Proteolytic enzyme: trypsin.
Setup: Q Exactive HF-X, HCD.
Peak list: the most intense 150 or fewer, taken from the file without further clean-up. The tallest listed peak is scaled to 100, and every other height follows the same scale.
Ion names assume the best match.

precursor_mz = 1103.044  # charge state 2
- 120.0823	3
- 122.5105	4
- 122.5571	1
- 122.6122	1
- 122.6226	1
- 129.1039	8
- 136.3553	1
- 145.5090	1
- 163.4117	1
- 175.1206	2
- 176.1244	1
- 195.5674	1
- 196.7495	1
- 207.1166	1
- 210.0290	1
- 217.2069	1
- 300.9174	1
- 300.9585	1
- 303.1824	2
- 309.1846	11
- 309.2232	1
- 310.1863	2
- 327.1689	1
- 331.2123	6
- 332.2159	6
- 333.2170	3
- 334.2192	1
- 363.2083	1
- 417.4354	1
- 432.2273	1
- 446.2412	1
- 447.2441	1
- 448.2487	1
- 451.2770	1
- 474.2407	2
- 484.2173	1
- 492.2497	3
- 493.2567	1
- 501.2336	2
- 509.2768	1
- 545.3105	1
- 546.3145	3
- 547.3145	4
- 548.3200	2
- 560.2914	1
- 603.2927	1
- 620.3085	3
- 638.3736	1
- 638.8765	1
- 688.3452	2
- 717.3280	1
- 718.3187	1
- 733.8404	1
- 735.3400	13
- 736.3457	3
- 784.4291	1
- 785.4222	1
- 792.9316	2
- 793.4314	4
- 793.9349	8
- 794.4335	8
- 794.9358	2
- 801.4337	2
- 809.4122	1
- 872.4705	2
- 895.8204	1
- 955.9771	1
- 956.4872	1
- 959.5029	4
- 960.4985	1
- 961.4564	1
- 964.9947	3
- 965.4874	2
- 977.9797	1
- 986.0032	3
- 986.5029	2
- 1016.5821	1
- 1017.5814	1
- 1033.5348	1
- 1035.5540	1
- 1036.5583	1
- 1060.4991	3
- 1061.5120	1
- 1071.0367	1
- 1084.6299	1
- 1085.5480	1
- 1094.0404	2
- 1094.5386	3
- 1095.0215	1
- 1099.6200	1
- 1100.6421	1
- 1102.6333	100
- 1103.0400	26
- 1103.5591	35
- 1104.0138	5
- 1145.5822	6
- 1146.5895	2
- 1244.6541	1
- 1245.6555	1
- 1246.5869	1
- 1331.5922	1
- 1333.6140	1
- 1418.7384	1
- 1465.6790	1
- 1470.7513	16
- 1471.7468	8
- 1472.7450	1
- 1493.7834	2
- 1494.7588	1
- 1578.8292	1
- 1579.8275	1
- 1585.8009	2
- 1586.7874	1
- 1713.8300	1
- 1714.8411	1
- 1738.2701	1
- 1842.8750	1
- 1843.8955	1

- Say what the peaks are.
  175.1206: y1 +R
303.1824: y3 +GA
432.2273: y4 +E
560.2914: y5 +Q
688.3452: y6 +Q
801.4337: y7 +I
872.4705: y8 +A
959.5029: y9 +S
1145.5822: y10 +W
1244.6541: y11 +V
1470.7513: y13 +PE
1585.8009: y14 +D
1713.8300: y15 +Q
1842.8750: y16 +E
986.0032: y17++ +K
363.2083: b3 +SFK
492.2497: b4 +E
620.3085: b5 +Q
735.3400: b6 +D
1060.4991: b9 +PEV
1246.5869: b10 +W
1333.6140: b11 +S
474.2407: b4-H2O
603.2927: b5-NH3
717.3280: b6-H2O
718.3187: b6-NH3
207.1166: a2
1094.0404: p-H2O++
1103.0400: p++
501.2336: internal KEQD
120.0823: imm(F)
176.1244: y1 M+1
493.2567: b4 M+1
736.3457: b6 M+1
960.4985: y9 M+1
986.5029: y17++ M+1
1061.5120: b9 M+1
1094.5386: p-H2O++ M+1
1146.5895: y10 M+1
1245.6555: y11 M+1
1471.7468: y13 M+1
1472.7450: y13 M+2
1714.8411: y15 M+1

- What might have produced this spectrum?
  SFKEQDPEVWSAIQQEGAR [0.99]